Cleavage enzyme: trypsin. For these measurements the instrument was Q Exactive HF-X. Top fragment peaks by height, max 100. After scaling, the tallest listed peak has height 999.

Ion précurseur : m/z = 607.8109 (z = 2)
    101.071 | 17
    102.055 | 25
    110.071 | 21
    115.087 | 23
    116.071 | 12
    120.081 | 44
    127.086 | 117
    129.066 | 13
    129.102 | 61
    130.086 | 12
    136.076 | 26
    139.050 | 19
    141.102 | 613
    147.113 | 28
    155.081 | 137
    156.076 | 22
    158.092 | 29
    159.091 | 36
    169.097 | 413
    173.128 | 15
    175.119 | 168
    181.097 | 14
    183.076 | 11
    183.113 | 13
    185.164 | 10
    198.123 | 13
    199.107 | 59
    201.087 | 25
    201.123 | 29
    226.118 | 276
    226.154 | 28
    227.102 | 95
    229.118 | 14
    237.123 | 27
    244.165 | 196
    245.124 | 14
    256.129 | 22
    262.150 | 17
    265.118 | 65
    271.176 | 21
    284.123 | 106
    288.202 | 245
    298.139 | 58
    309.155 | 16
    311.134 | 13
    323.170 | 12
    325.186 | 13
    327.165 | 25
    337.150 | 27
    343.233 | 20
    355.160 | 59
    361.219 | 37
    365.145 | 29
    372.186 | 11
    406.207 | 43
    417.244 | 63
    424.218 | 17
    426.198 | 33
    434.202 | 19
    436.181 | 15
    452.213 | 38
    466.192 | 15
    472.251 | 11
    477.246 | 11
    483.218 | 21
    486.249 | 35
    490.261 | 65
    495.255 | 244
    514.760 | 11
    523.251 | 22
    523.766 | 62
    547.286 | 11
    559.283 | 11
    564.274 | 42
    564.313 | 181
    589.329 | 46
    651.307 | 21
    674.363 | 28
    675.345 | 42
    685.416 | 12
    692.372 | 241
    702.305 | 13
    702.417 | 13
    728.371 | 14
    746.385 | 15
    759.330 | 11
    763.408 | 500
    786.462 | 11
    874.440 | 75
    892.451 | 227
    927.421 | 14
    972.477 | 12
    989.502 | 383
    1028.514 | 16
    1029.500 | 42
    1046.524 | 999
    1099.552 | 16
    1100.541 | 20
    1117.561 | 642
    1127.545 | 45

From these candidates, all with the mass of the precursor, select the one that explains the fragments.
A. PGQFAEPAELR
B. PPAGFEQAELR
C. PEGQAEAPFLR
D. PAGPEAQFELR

PAGPEAQFELR, candidate D. b and y ions matched: 7 for A, 8 for B, 8 for C and 20 for D.

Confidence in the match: 0.99
Fragment matches: 101.071: imm. Q | 102.055: imm. E | 120.081: imm. F | 127.086: int GP-CO | 129.066: int AG | 141.102: a2 | 155.081: int GP | 158.092: y1-NH3 | 169.097: b2 | 175.119: y1 | 183.076: int EA-H2O | 198.123: a3 | 199.107: int PE-CO | 201.087: int EA | 226.118: b3 | 227.102: int PE | 271.176: y2-NH3 | 284.123: int GPE | 288.202: y2 | 298.139: int PEA | 323.170: b4 | 355.160: int AGPE | 417.244: y3 | 424.218: a5 | 426.198: int PEAQ | 434.202: b5-H2O | 452.213: b5 | 486.249: y8-H2O 2+ | 495.255: y8 2+ | 514.760: y9-H2O 2+ | 523.251: b6 | 523.766: y9 2+ | 547.286: y4-NH3 | 559.283: y10 2+ | 564.313: y4 | 651.307: b7 | 674.363: y5-H2O | 675.345: y5-NH3 | 692.372: y5 | 702.305: int PEAQFE | 746.385: y6-NH3 | 763.408: y6 | 874.440: y7-H2O | 892.451: y7 | 927.421: b9 | 972.477: y8-NH3 | 989.502: y8 | 1028.514: y9-H2O | 1029.500: y9-NH3 | 1046.524: y9 | 1099.552: y10-H2O | 1100.541: y10-NH3 | 1117.561: y10